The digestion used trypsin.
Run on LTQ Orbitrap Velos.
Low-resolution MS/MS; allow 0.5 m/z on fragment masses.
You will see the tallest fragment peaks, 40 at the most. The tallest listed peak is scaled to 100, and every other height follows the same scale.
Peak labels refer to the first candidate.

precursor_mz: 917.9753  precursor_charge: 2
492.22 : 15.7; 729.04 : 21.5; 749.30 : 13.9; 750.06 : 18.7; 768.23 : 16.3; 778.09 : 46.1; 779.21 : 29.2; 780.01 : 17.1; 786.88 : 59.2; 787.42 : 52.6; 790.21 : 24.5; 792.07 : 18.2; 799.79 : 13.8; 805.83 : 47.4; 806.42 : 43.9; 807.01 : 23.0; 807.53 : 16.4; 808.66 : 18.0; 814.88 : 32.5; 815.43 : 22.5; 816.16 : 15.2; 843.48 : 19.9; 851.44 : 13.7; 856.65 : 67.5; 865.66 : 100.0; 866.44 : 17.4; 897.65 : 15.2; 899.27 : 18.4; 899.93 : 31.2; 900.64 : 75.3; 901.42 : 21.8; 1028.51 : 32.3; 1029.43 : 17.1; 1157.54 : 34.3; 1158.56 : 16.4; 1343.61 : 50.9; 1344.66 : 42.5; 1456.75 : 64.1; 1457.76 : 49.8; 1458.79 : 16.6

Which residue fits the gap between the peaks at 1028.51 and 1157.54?
The gap is 129.03, which matches glutamate (E), residue mass 129.04.

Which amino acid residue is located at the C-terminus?
The residue is serine (S).

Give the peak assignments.
492.22 is y5, 786.88 is y15^2, 787.42 is b7, 1028.51 is b9, 1157.54 is b10, 1343.61 is b12, 1456.75 is b13, 729.04 is b13^2, 814.88 is b15^2, 865.66 is b16^2, 1029.43 is b9+i, 1158.56 is b10+i, 1344.66 is b12+i, 1457.76 is b13+i

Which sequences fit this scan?
  FDPAKLDQIESVITATS: 0.99